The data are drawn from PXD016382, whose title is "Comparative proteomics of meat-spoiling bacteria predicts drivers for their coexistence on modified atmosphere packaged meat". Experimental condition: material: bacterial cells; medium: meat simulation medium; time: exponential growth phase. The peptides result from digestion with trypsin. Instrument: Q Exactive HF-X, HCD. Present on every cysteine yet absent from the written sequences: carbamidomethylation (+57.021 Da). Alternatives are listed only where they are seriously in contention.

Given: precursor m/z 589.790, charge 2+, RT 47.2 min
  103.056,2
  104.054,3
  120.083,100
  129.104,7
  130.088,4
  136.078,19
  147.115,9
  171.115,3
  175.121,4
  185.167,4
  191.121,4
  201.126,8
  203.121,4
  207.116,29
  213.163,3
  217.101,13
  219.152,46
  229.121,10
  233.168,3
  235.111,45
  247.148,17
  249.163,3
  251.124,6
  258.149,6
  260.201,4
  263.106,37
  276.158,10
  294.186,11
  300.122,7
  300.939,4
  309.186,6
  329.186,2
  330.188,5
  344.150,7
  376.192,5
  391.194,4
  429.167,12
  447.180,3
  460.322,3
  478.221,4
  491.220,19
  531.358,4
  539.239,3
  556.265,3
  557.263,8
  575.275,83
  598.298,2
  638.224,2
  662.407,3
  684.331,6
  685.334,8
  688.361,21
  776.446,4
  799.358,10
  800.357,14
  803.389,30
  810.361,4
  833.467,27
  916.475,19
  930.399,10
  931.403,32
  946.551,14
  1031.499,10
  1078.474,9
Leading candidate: FDIDIPSDEK, probability 0.99
Modified residues: none
Elemental formula: C52H79N11O20
Calculated monoisotopic mass: 1177.5503 Da
Intensity explained: 56%
Bonds covered: 8 of 9
Species: Brochothrix thermosphacta
Stretches of unproven order: S7-D8
Ions assigned:
  103.056,2 (unknown)
  104.054,3 (unknown)
  120.083,100 (immonium F)
  129.104,7 (y1-H2O)
  130.088,4 (y1-NH3)
  136.078,19 (unknown)
  147.115,9 (y1)
  171.115,3 (unknown)
  175.121,4 (unknown)
  185.167,4 (unknown)
  191.121,4 (unknown)
  201.126,8 (int DI-CO)
  203.121,4 (unknown)
  207.116,29 (unknown)
  213.163,3 (unknown)
  217.101,13 (unknown)
  219.152,46 (unknown)
  229.121,10 (int DI)
  233.168,3 (unknown)
  235.111,45 (a2)
  247.148,17 (unknown)
  249.163,3 (unknown)
  251.124,6 (unknown)
  258.149,6 (y2-H2O)
  260.201,4 (unknown)
  263.106,37 (b2)
  276.158,10 (y2)
  294.186,11 (unknown)
  300.122,7 (int PSD)
  300.939,4 (unknown)
  309.186,6 (unknown)
  329.186,2 (unknown)
  330.188,5 (unknown)
  344.150,7 (int DID)
  376.192,5 (b3)
  391.194,4 (unknown)
  429.167,12 (int PSDE)
  447.180,3 (unknown)
  460.322,3 (unknown)
  478.221,4 (y4)
  491.220,19 (b4)
  531.358,4 (unknown)
  539.239,3 (unknown)
  556.265,3 (unknown)
  557.263,8 (y5-H2O)
  575.275,83 (y5)
  598.298,2 (unknown)
  638.224,2 (unknown)
  662.407,3 (unknown)
  684.331,6 (unknown)
  685.334,8 (unknown)
  688.361,21 (y6)
  776.446,4 (unknown)
  799.358,10 (unknown)
  800.357,14 (unknown)
  803.389,30 (y7)
  810.361,4 (unknown)
  833.467,27 (unknown)
  916.475,19 (y8)
  930.399,10 (unknown)
  931.403,32 (unknown)
  946.551,14 (unknown)
  1031.499,10 (y9)
  1078.474,9 (unknown)